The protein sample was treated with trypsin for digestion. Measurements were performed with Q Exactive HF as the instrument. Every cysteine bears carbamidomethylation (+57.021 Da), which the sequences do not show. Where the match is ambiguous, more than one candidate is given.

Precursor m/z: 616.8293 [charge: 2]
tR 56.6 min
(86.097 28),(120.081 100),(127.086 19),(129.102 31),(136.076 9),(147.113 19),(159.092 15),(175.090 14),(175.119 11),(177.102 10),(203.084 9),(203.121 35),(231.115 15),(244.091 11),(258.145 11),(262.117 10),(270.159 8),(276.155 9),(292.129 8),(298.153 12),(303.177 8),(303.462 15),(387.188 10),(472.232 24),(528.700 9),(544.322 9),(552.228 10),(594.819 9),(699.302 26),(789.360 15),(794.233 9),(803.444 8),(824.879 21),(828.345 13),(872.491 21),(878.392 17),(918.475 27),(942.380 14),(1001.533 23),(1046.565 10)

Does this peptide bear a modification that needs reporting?
No.

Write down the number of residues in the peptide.
10 residues.

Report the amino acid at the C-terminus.
Lysine (K)

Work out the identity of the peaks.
{"y1": 147.113, "y2": 276.155, "y7": 803.444, "y8": 918.475, "y9": 1046.565, "y1-H2O": 129.102, "y2-H2O": 258.145, "b2-NH3": 298.153, "Imm-L/I": 86.097, "Imm-W": 159.092}

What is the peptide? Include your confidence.
WKDSVLEVEK (confident)
Looks chimeric with: SGFNEFM[Oxidation]EEK [z=2] - b3 292.129, y4 552.228, y5 699.302, y6 828.345, y7 942.380